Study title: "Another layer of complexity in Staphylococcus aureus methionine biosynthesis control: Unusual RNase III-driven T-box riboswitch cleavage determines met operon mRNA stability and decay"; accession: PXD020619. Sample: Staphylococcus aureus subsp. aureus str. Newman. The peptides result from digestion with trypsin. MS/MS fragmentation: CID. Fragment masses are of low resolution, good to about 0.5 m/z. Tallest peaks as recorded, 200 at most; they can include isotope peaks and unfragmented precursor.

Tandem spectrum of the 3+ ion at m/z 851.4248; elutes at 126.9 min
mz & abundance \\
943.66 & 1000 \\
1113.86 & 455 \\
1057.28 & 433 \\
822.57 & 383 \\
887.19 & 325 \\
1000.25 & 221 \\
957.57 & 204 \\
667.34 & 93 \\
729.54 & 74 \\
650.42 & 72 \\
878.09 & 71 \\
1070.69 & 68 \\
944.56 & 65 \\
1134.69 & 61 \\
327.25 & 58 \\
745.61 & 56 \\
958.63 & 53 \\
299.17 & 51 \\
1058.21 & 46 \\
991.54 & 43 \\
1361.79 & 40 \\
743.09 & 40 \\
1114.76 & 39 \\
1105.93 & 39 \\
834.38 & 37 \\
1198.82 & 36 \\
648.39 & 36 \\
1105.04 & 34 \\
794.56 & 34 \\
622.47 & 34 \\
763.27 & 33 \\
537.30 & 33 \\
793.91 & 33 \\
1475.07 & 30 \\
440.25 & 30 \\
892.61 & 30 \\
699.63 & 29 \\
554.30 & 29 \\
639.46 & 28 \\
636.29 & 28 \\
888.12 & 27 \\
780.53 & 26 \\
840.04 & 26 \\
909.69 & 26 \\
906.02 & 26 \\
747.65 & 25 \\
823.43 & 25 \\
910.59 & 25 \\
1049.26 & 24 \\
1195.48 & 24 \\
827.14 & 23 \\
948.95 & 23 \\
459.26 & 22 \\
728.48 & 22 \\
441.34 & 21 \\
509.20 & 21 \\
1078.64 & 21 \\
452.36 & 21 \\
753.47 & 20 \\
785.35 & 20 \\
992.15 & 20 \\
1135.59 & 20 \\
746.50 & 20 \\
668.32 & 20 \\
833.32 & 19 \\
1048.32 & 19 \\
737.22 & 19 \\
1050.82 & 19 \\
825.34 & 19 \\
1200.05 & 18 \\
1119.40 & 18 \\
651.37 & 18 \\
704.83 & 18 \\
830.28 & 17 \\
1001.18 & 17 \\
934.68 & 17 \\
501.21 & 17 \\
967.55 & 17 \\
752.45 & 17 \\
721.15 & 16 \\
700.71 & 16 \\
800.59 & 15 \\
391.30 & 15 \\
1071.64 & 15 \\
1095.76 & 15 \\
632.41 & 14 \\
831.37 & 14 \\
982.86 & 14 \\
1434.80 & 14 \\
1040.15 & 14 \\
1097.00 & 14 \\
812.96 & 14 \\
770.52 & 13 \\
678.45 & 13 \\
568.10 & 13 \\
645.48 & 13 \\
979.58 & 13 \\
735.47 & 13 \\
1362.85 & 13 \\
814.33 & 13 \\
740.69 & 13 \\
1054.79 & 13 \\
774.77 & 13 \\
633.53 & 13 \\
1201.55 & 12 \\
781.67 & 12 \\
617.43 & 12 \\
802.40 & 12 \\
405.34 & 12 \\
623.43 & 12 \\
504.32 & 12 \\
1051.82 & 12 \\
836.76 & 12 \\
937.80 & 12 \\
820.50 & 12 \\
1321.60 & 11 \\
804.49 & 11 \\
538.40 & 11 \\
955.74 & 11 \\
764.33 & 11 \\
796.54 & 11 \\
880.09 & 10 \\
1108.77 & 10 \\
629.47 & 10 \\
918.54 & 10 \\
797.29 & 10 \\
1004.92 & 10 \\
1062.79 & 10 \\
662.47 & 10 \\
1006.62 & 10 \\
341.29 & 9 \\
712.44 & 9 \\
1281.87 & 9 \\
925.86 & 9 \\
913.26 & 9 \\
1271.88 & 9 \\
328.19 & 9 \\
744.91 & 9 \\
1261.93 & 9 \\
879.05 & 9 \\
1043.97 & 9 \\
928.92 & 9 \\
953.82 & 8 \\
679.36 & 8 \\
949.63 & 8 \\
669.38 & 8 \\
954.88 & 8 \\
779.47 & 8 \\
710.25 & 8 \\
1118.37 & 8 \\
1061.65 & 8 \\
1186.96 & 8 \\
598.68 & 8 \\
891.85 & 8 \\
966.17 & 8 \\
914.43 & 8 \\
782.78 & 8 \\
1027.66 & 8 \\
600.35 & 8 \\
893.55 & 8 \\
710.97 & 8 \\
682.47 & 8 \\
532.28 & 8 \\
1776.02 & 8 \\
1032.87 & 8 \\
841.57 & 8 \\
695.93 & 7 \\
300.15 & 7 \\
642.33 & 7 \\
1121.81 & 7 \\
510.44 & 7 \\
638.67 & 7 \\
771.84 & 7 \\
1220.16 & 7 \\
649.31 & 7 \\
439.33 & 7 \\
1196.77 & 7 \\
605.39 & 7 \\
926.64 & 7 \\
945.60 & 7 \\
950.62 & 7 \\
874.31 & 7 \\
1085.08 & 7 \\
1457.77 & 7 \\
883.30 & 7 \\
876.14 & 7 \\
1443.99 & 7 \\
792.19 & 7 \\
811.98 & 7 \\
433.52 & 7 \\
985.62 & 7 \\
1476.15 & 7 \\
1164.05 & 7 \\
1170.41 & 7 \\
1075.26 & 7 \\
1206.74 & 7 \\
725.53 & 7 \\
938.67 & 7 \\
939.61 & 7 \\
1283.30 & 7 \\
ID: YYLNIIEGEWHPQDLNDSPLK[Label:13C(6)15N(2)] - 99%
Calculated mass: 2551.2475 Da | Precursor error: +2.0 ppm | Bond coverage: 11 of 20 | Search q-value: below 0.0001 | Protein match: Uncharacterized protein (NWMN_1848, A0A0H3KHK4) | Observed mass: 2551.253 Da | Order taken from the database: E7-G8, W10-H11, P12-D14, L15-D17, S18-K21
Marked peaks:
| m/z | ion |
|---|---|
| 299.17 | a2 |
| 327.25 | b2 |
| 440.25 | b3 |
| 452.36 | y4 |
| 537.30 | b4-NH3 |
| 538.40 | b4-NH3 M+1 |
| 554.30 | b4 |
| 639.46 | a5 |
| 650.42 | b5-NH3 |
| 651.37 | b5-NH3 M+1 |
| 667.34 | b5 |
| 668.32 | b5 M+1 |
| 729.54 | y12++ |
| 780.53 | b6 |
| 781.67 | b6 M+1 |
| 793.91 | y13++ |
| 794.56 | y7 |
| 822.57 | y14++ or b13++ |
| 887.19 | y15++ |
| 943.66 | y16++ |
| 1000.25 | y17++ |
| 1057.28 | y18++ |
| 1078.64 | b9-NH3 |
| 1113.86 | y19++ |
| 1134.69 | y10 |
| 1135.59 | y10 M+1 |
| 1195.48 | y20++ |